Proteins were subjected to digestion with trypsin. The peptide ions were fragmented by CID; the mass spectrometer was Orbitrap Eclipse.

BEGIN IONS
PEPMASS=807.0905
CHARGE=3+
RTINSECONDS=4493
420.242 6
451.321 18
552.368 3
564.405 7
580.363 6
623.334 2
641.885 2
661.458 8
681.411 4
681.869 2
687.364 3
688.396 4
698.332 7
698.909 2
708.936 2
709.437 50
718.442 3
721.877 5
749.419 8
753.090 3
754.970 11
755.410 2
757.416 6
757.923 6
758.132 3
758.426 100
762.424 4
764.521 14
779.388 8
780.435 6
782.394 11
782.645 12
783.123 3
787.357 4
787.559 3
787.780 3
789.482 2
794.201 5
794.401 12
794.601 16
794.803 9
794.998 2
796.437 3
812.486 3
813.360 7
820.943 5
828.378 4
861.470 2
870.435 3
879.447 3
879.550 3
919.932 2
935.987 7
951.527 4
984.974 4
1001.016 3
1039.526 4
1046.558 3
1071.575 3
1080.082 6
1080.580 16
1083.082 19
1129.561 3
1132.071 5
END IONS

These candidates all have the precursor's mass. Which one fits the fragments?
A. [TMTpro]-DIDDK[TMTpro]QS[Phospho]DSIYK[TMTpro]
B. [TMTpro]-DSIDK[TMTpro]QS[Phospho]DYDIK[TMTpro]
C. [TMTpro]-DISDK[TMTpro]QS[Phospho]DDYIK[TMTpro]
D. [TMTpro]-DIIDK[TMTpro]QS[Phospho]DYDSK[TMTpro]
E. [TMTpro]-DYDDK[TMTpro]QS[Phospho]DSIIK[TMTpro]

Option E, [TMTpro]-DYDDK[TMTpro]QS[Phospho]DSIIK[TMTpro].

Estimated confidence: 99%
Ions assigned: 451.321: y1; 564.405: y2; 764.521: y4; 879.550: y5; 861.470: y9^2; 420.242: b1; 698.332: b3; 813.360: b4; 623.334: b5^2; 687.364: b6^2; 828.378: b8^2; 984.974: b11^2; 754.970: y8-H3PO4^2; 812.486: y9-H3PO4^2; 951.527: y11-H3PO4^2; 721.877: b7-H3PO4^2; 779.388: b8-H3PO4^2; 879.447: b10-H3PO4^2; 935.987: b11-H3PO4^2